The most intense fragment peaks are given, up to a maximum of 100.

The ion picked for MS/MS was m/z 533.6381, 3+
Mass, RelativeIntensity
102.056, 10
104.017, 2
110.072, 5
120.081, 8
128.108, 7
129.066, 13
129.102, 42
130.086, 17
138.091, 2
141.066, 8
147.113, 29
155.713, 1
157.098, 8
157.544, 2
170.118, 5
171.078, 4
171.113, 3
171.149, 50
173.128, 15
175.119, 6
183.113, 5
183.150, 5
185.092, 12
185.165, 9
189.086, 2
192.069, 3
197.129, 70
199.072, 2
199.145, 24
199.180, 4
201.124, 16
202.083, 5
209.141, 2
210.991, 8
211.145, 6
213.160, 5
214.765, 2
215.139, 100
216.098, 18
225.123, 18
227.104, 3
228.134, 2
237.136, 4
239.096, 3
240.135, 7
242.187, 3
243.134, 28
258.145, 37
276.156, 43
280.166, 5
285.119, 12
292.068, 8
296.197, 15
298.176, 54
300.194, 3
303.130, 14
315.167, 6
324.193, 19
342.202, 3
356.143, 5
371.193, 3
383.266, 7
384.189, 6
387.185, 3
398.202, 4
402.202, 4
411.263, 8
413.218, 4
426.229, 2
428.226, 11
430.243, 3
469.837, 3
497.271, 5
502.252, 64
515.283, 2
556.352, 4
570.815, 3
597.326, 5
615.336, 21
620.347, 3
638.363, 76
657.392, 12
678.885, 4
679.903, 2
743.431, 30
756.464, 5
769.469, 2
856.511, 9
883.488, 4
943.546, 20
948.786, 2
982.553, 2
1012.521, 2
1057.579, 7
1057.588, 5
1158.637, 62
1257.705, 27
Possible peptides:
* ELVVTNSIKLPEEK [99%]
PTMs: none | Monoisotopic mass: 1597.8927 Da | Precursor mass error: -0.1 ppm | Share of listed intensity explained: 64% | Bond coverage: 11 of 13 | From protein: Ribose-phosphate pyrophosphokinase (prs, P14193) | Species: Bacillus subtilis | Residues whose order the peaks leave open: E1-L2, P11-E12
Explained peaks:
* 102.056 = a1
* 129.102 = y1-H2O
* 130.086 = y1-NH3
* 147.113 = y1
* 171.149 = int VV-CO
* 173.128 = int VT-CO
* 183.113 = int VT-H2O
* 183.150 = int LP-CO
* 185.165 = int LV-CO
* 199.145 = int VV
* 201.124 = int VT
* 202.083 = int NS
* 211.145 = int LP
* 213.160 = int LV
* 215.139 = a2
* 216.098 = int TN
* 225.123 = b2-H2O
* 227.104 = int PE
* 242.187 = int IK
* 243.134 = b2
* 258.145 = y2-H2O
* 276.156 = y2
* 285.119 = int TNS-H2O
* 300.194 = int VVT
* 303.130 = int TNS
* 315.167 = int VTN
* 324.193 = b3-H2O
* 342.202 = b3
* 356.143 = int PEE
* 387.185 = y3-H2O
* 402.202 = int VTNS
* 502.252 = y4
* 570.815 = y10-H2O^2+
* 597.326 = y5-H2O
* 615.336 = y5
* 620.347 = y11-H2O^2+
* 678.885 = y12^2+
* 743.431 = y6
* 856.511 = y7
* 943.546 = y8
* 1057.588 = y9
* 1158.637 = y10
* 1257.705 = y11

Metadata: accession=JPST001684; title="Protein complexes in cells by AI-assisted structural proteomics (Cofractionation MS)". Organism of origin: Bacillus subtilis subsp. subtilis str. 168. The sample: strain: 168. Digestion protease: trypsin. The mass spectrometer used for acquisition was Q Exactive.